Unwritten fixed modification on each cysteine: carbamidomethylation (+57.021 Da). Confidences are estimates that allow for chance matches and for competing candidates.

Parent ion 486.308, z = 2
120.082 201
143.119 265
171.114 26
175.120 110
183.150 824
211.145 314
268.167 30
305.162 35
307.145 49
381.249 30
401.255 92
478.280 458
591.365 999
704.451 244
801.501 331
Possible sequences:
* GLPILGVFR, 99%
Explained intensity: 99%; Bond coverage: 5 of 8; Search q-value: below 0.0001; Residues the ladder does not order: G1-L2, G6-F8
Explained peaks: imm. F 120.082 | a2 143.119 | b2 171.114 | y1 175.120 | int. LP-28 183.150 | int. LP 211.145 | b3 268.167 | y2-17 305.162 | b4 381.249 | y7^2 401.255 | y4 478.280 | y5 591.365 | y6 704.451 | y7 801.501

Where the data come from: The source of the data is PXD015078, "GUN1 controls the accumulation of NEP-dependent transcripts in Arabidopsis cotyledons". The specimen is from Arabidopsis thaliana. Experimental condition: strain: Col-0; genotype: wild type; material: seedlings (cotyledons); treatment: none (no lincomycin); time: 6 days after sowing; extract: soluble protein fraction. Peptides were produced with trypsin as the protease. The instrument was Q Exactive.